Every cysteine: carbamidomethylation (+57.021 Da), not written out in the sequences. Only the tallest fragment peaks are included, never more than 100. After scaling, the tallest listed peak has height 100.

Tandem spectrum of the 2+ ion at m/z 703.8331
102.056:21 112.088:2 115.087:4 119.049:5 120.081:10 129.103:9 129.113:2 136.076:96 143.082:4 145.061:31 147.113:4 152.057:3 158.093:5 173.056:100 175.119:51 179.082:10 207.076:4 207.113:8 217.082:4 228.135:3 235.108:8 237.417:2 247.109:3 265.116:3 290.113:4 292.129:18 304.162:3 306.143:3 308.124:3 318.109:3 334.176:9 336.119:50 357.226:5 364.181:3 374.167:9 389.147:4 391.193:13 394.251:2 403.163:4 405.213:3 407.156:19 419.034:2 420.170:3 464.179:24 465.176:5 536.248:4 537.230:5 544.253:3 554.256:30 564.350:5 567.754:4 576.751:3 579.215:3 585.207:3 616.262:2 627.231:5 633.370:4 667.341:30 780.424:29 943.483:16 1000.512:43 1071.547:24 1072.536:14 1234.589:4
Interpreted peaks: [(175.12, "y1"), (304.16, "y2"), (391.19, "y3"), (554.26, "y4"), (667.34, "y5"), (334.18, "y5^2"), (780.42, "y6"), (943.48, "y7"), (1000.51, "y8"), (1071.55, "y9"), (173.06, "b1"), (336.12, "b2"), (407.16, "b3"), (464.18, "b4"), (158.09, "y1-NH3"), (374.17, "y3-NH3"), (536.25, "y4-H2O"), (537.23, "y4-NH3"), (318.11, "b2-H2O"), (389.15, "b3-H2O"), (145.06, "a1"), (308.12, "a2"), (207.11, "internal YA-CO"), (217.08, "internal SE"), (235.11, "internal YA"), (292.13, "internal YAG"), (405.21, "internal AGYL"), (102.06, "E immonium"), (112.09, "R-NH3 immonium"), (129.11, "R immonium"), (136.08, "Y immonium")]
Proposed sequence: (carb)-EYAGYLLYSER
Match confidence: 0.99
Modified residues: carbamylation on the N-terminus
Chemical formula: C64H91N15O21
Mass error: +0.2 ppm
Precursor neutral mass: 1405.652 Da
Order not shown by the fragments: none

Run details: Species of origin: Homo sapiens. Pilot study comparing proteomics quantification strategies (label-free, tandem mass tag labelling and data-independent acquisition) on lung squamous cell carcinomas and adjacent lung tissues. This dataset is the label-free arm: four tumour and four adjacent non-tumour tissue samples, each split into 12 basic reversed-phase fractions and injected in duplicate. Sample details: material: lung tissue; clinical group: lung squamous cell carcinoma tumor; method: label-free LC-MS/MS, Q Exactive, basic reversed-phase fractionation; fraction: bRPLC fraction 04. Protein digestion was performed with trypsin. Fragmentation technique: HCD.